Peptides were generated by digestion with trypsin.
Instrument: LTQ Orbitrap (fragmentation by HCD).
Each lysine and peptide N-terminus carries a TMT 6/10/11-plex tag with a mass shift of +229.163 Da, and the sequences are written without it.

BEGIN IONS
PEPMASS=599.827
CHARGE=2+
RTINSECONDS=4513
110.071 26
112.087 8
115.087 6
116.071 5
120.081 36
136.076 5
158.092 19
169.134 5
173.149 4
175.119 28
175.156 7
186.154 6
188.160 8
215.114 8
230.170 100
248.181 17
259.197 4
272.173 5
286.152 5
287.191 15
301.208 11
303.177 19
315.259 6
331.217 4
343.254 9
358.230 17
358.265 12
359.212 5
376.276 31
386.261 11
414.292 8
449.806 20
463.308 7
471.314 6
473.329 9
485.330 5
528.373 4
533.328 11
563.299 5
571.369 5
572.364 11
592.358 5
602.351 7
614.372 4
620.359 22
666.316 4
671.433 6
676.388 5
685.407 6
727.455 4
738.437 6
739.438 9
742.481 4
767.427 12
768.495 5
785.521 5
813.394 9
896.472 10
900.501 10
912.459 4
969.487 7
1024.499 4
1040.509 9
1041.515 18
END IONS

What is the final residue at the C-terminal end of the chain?
Arginine, symbol R.

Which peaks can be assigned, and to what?
175.119 is y(1) | 303.177 is y(3) | 666.316 is y(6) | 813.394 is y(7) | 912.459 is y(8) | 287.191 is b(1) | 386.261 is b(2) | 533.328 is b(3) | 620.359 is b(4) | 767.427 is b(5) | 896.472 is b(6) | 158.092 is y(1)-NH3 | 215.114 is y(2)-NH3 | 286.152 is y(3)-NH3 | 602.351 is b(4)-H2O | 259.197 is a(1) | 358.265 is a(2) | 739.438 is a(5) | 112.087 is imm R-NH3 | 120.081 is imm F | 230.170 is cleaved tag

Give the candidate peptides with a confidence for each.
* GVFSFEAGR (confident, 99%)

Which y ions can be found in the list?
y1, y3, y6, y7 and y8.